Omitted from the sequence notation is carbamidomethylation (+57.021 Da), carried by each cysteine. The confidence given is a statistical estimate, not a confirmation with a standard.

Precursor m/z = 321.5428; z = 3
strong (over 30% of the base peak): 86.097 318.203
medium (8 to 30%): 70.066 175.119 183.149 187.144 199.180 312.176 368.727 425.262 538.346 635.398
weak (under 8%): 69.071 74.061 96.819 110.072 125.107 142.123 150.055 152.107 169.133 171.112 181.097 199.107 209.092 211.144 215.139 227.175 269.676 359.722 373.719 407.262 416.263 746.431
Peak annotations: 175.119 = y1; 312.176 = y2; 425.262 = y3; 538.346 = y4; 269.676 = y4 2+; 635.398 = y5; 318.203 = y5 2+; 368.727 = y6 2+; 227.175 = b2; 359.722 = y6-H2O 2+; 416.263 = y7-H2O 2+; 407.262 = b4-H2O; 199.180 = a2; 171.112 = int TP-CO; 181.097 = int TP-H2O; 183.149 = int PI-CO; 187.144 = int LT-CO; 199.107 = int TP; 211.144 = int PI; 215.139 = int LT; 70.066 = immonium P; 74.061 = immonium T; 86.097 = immonium L/I; 110.072 = immonium H
Rank 1: ILTPIIHR
Match confidence: 99%
Runners-up: none
Modified residues: none; Formula: C45H79N13O10; Precursor error: -0.7 ppm; Share of listed intensity explained: 92%; Precursor neutral mass: 961.607 Da; Termini: one end was not made by the enzyme; Stretches of unproven order: none

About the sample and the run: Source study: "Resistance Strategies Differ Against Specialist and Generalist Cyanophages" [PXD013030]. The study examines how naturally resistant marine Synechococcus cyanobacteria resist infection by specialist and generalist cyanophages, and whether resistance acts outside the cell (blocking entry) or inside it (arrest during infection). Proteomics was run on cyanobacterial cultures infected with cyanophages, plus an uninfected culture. Sample details: organism: Synechococcus; treatment: uninfected. The proteins had been digested by trypsin. Note that the data were acquired on Q Exactive with HCD fragmentation.